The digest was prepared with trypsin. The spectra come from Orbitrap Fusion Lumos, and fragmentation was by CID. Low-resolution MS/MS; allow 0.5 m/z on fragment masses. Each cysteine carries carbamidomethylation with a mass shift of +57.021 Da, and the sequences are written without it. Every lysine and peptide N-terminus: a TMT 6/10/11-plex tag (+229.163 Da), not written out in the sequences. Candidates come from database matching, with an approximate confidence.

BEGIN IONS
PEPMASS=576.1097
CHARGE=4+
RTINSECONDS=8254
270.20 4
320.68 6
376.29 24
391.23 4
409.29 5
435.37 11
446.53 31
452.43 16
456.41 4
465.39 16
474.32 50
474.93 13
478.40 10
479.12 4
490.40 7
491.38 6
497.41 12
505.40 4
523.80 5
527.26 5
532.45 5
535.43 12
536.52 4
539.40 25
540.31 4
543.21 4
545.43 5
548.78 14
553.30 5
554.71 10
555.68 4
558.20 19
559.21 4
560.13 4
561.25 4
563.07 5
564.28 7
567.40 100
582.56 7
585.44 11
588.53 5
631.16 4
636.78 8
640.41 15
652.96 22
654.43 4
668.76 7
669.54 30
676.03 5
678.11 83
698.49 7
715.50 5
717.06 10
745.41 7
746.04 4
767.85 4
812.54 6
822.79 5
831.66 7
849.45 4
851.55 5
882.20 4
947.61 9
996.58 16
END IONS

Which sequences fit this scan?
IIELNGQKPPLTYK [99%]

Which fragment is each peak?
567.40: b3-H2O, 678.11: b8²⁺, 474.32: y6²⁺, 539.40: y2, 376.29: y1, 652.96: y7²⁺, 640.41: y3, 497.41: y9³⁺, 535.43: y10³⁺, 585.44: b3, 478.40: y8³⁺, 717.06: y8²⁺, 947.61: y6, 831.66: b11²⁺, 698.49: b4, 812.54: b5, 851.55: b6-H2O, 270.20: y2²⁺, 882.20: b12²⁺, 540.31: y2 13C, 456.41: b2

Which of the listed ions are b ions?
b2, b3, b4, b5, b8, b11 and b12.